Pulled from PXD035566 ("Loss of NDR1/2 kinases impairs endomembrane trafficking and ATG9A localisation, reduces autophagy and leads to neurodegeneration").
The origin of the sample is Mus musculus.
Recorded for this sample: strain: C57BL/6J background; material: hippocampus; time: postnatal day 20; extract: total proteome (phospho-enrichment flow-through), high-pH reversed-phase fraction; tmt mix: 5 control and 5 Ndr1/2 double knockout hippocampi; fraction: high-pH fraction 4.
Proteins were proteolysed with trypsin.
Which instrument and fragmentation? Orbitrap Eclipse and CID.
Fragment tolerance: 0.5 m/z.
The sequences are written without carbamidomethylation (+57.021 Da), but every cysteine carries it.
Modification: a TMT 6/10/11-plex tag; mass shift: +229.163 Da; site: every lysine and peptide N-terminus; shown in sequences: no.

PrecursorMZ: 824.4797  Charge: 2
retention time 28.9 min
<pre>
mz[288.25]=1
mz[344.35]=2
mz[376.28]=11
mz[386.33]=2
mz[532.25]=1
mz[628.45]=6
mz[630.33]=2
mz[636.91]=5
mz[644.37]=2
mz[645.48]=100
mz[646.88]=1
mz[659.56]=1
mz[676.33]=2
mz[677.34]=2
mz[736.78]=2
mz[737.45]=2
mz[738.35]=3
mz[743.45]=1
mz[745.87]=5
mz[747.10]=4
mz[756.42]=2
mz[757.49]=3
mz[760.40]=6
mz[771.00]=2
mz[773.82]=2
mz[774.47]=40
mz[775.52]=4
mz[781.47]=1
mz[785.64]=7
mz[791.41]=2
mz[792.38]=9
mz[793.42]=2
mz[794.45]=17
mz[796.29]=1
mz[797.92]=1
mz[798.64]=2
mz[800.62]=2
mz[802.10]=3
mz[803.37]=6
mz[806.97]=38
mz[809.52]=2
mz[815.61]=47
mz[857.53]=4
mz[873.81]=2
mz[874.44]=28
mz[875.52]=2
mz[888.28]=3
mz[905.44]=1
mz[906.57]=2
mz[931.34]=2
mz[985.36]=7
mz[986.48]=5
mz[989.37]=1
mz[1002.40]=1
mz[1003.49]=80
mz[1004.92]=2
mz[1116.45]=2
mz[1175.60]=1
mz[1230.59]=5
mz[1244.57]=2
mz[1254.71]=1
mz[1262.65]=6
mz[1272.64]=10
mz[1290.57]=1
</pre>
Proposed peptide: RSVSDNDIRK
Reliability: very high, 99%
Modifications: only the fixed ones; Formula: C63[13C]8H124N20[15N]2O22; Calculated monoisotopic mass: 1646.9470 Da; Precursor mass error: -1.3 ppm; Matched intensity: 69%; Protein match: Transitional endoplasmic reticulum ATPase (Vcp, Q01853); Protein positions: 745-754; Organism: Mus musculus
Marked peaks:
- 645.48: y3
- 1003.49: b7
- 815.61: parent-H2O^2
- 774.47: b5
- 874.44: y5
- 376.28: y1
- 1272.64: b9
- 985.36: b7-H2O
- 760.40: y4
- 1262.65: y9
- 628.45: y3-NH3
- 636.91: b9^2
- 775.52: b5+i
- 857.53: y5-NH3
- 757.49: b5-NH3
- 875.52: y5+i
- 386.33: b1